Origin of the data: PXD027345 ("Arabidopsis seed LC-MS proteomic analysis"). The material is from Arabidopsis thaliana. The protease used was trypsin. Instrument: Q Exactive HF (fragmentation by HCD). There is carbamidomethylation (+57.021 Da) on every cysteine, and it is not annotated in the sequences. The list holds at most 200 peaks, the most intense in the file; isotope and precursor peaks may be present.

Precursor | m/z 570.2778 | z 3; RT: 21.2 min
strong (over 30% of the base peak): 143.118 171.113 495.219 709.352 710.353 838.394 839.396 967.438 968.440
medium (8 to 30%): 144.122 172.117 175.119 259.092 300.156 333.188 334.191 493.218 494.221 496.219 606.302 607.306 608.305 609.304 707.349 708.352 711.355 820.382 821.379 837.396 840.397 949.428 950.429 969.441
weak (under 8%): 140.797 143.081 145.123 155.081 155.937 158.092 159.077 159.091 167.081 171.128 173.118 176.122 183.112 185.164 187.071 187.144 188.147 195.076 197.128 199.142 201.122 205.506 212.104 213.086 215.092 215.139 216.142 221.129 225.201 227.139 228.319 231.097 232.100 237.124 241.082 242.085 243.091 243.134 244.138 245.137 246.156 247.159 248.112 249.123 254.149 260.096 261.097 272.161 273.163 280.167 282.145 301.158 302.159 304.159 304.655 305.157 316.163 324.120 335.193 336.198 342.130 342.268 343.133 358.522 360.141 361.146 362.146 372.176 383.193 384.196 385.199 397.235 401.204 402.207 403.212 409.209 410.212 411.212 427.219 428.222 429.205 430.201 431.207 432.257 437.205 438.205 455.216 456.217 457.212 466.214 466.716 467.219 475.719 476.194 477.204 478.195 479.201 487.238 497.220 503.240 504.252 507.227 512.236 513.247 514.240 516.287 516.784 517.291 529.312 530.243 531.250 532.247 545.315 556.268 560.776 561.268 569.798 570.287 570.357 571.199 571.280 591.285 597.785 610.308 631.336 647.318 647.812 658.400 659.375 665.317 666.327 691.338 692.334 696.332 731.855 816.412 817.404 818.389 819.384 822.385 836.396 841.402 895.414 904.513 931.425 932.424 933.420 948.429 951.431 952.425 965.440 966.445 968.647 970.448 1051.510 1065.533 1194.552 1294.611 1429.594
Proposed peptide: WTQVETFGEKPCAR 0.90
Elemental formula: C75H113N21O23S | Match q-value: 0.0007
Fragment matches:
175.119 y1
246.156 y2
503.240 y4
631.336 y5
817.404 y7
409.209 y7^2
1065.533 y9
1194.552 y10
597.785 y10^2
647.318 y11^2
949.428 b8
158.092 y1-17
372.176 y6-17^2
931.425 b8-18
932.424 b8-17
159.091 immonium W
176.122 y1+i
933.420 b8-17+i